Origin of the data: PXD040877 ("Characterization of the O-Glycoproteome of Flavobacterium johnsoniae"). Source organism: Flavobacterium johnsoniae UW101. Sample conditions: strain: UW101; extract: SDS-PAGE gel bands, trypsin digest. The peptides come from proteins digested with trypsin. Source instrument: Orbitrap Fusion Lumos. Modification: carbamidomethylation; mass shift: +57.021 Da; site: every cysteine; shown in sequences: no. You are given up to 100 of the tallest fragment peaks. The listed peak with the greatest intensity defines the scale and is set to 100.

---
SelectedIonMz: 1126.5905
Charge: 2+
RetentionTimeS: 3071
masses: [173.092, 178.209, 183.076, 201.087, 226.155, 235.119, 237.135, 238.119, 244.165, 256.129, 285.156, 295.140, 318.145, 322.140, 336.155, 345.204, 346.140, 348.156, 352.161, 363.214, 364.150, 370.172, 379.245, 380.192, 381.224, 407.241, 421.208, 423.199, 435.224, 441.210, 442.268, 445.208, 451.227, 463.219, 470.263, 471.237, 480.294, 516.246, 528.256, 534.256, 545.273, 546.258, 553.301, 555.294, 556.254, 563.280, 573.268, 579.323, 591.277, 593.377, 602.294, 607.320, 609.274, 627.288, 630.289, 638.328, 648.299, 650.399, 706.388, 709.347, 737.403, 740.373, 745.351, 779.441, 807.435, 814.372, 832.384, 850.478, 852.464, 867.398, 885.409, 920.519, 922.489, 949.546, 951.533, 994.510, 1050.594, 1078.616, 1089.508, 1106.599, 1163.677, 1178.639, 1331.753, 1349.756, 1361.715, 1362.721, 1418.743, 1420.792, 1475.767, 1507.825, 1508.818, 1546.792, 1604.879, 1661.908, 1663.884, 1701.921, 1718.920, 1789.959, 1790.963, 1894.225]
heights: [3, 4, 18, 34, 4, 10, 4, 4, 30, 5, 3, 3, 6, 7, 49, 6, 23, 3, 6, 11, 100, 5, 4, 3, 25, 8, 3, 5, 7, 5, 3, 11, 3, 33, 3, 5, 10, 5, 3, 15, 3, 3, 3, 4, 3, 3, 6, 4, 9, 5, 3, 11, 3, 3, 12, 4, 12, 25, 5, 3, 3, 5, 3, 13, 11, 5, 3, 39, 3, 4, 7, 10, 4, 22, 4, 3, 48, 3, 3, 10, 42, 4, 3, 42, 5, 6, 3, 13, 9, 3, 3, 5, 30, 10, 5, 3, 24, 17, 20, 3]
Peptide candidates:
  [Acetyl]-TGYVAGGPSAWLTVAEGIVHPK, probability 0.85
  another sequence or form, probability 0.15
Mods: acetylation on the N-terminus
Formula: C104H158N26O30
Share of listed intensity explained: 79%
Species: Flavobacterium johnsoniae
Order not shown by the fragments: T1-G2, P21-K22
Assigned peaks:
173.092 a2
183.076 b2-H2O
201.087 b2
226.155 y2-H2O
235.119 internal-HP
237.135 internal-VH
238.119 internal-PSA-H2O
244.165 y2
256.129 internal-PSA
285.156 internal-VAGG
336.155 a3
346.140 b3-H2O
363.214 y3-H2O
364.150 b3
381.224 y3
407.241 internal-GIVH
435.224 a4
445.208 b4-H2O
463.219 b4
480.294 y4
516.246 b5-H2O
534.256 b5
555.294 internal-PSAWL
563.280 a6
573.268 b6-H2O
591.277 b6
593.377 y5
630.289 b7-H2O
648.299 b7
650.399 y6
745.351 b8
779.441 y7
814.372 b9-H2O
832.384 b9
850.478 y8
885.409 b10-H2O
949.546 y9
1050.594 y10
1089.508 b11
1163.677 y11
1331.753 y12-H2O
1349.756 y12
1420.792 y13
1507.825 y14
1508.818 y14+i
1604.879 y15
1661.908 y16
1718.920 y17
1789.959 y18
1790.963 y18+i